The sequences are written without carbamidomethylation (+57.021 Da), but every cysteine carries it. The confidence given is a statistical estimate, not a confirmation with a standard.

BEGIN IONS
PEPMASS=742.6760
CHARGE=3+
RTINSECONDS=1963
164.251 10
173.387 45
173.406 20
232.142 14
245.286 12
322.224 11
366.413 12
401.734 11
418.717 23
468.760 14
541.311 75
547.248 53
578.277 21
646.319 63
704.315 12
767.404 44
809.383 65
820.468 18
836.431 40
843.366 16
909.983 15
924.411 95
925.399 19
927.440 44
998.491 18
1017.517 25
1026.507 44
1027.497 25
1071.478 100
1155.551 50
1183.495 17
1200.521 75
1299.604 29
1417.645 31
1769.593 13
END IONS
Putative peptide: RAIAEPECVEFDYVDAEGR
Est. probability: 0.99
Alternatives: none close
Modifications: only the fixed ones | Calculated monoisotopic mass: 2225.0059 Da | Precursor mass error: +0.1 ppm | Bond coverage: 10 of 18 | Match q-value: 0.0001 | Neutral mass: 2225.006 Da
Fragment annotation:
m/z 232.142: y2
m/z 547.248: y5
m/z 646.319: y6
m/z 809.383: y7
m/z 924.411: y8
m/z 1071.478: y9
m/z 1200.521: y10
m/z 843.366: y14^2+
m/z 541.311: b5
m/z 767.404: b7
m/z 927.440: b8
m/z 1026.507: b9
m/z 1155.551: b10
m/z 578.277: b10^2+
m/z 1417.645: b12
m/z 1183.495: y10-17

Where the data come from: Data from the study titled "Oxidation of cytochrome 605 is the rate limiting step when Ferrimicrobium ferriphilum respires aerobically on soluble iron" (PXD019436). Organism of origin: Ferrimicrobium acidiphilum DSM 19497. Sample conditions: run type: fraction series; strain: DSM 19497; material: cells; fraction: basic reverse phase fraction 04. The digesting enzyme was trypsin. The instrument in this experiment was Orbitrap Fusion; ions were fragmented by HCD.